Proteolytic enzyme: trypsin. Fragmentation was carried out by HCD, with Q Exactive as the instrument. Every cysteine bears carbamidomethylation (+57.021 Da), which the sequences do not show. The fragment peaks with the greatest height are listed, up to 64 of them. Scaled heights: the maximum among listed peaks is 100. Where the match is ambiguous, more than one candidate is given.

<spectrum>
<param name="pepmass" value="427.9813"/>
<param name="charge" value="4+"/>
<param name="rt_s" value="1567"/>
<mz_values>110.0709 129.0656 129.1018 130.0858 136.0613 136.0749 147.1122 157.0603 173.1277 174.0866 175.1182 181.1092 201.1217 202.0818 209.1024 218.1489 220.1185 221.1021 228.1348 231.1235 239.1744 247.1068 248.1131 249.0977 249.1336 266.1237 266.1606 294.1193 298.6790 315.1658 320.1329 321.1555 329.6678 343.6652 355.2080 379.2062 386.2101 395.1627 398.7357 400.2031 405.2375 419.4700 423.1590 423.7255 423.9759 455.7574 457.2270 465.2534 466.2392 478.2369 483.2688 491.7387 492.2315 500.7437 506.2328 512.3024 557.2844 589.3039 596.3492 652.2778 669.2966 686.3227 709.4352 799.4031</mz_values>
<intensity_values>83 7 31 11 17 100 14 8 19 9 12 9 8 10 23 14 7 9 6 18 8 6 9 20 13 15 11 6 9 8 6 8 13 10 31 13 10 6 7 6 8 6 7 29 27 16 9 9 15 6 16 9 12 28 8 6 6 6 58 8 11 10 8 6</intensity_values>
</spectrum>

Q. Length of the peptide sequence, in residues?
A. The peptide has 14 residues.

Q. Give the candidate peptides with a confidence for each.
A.
1. KHQEYLNSILQHAK | near certain

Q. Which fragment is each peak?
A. y1 +K 147.11; y2 +A 218.15; y3 +H 355.21; y4 +Q 483.27; y5 +L 596.35; y5^2 298.68; y6 +I 709.44; y7^2 +S 398.74; y8^2 +N 455.76; y9^2 +L 512.30; b2 +KH 266.16; b5 +QEY 686.32; b5^2 343.67; b6 +L 799.40; b6^2 400.20; b7^2 +N 457.23; b8^2 +S 500.74; b9^2 +I 557.28; y1-H2O 129.10; y1-NH3 130.09; y2-NH3 201.12; y4-H2O 465.25; y4-NH3 466.24; b2-NH3 249.13; b4-NH3 506.23; b5-NH3 669.30; b8-H2O^2 491.74; b8-NH3^2 492.23; precursor-NH3^4 423.73; int(NS-CO) 174.09; int(HA-CO) 181.11; int(NS) 202.08; int(HA) 209.10; int(LN) 228.13; int(HQ) 266.12; int(LNS) 315.17; int(LQH) 379.21; int(HQE) 395.16; immonium H 110.07; immonium Y 136.07; precursor-NH3^4 isotope 423.98

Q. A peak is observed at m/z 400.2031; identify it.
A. Peak at m/z 400.2031, assigned b6^2: the first 6 residues (KHQEYL), charge 2+.

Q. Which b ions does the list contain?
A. b2, b5, b6, b7, b8 and b9.